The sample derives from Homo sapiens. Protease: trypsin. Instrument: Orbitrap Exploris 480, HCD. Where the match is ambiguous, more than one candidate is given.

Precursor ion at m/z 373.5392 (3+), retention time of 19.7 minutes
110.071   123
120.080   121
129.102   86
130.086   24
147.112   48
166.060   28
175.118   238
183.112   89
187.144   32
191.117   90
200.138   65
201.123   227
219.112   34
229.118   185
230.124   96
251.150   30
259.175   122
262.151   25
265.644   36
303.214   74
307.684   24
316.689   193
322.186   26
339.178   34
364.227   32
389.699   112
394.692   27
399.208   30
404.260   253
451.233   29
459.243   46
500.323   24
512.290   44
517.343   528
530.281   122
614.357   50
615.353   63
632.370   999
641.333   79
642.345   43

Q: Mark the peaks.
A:
* 175.118 = y1
* 262.151 = y2
* 399.208 = y3
* 512.290 = y4
* 641.333 = y5
* 389.699 = y6++
* 200.138 = a2
* 110.071 = immonium H

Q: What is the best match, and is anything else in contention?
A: NLIHEIHSR [0.99]

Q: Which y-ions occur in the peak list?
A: y1, y2, y3, y4, y5 and y6.

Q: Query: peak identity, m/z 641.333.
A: That peak, m/z 641.333, is y5: the last 5 residues (EIHSR), charge 1+.

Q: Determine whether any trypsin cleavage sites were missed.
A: Missed cleavages: none.